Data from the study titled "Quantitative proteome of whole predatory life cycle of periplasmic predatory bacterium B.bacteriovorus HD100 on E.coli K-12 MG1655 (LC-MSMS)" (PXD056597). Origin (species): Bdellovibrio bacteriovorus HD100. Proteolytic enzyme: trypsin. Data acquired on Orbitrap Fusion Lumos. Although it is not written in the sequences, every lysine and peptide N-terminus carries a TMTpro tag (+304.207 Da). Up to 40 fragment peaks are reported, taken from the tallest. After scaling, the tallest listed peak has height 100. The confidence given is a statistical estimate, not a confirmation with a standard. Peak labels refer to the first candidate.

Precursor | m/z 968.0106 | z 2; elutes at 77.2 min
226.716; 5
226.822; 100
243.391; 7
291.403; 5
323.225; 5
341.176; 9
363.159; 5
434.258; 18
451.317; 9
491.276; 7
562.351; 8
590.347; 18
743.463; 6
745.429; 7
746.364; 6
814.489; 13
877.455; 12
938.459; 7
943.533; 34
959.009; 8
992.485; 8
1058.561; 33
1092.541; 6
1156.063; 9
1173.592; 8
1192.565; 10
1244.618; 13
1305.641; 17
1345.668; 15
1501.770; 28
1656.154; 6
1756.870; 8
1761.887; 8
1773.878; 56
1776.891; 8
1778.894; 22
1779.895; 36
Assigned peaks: 743.46 y6; 814.49 y7 +A; 943.53 y8 +E; 1058.56 y9 +D; 1173.59 y10 +D; 1244.62 y11 +A; 1345.67 y12 +T; 1501.77 y14 +GV; 434.26 b1 +E; 491.28 b2 +G; 590.35 b3 +V; 877.46 b6 +TAD; 992.49 b7 +D; 1192.57 b9 +EA; 1305.64 b10 +L; 562.35 a3; 959.01 precursor-H2O++
Rank 1: EGVTADDEALWVVAR
Confidence: 99%
Elemental formula: C79[13C]7H136N20[15N]2O28 | Theoretical neutral mass: 1934.0070 Da | Precursor error: -0.2 ppm | Share of listed intensity explained: 44% | Bond coverage: 10 of 14 | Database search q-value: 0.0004 | Precursor neutral mass: 1934.007 Da | Order not fixed by the main ion series: W11-R15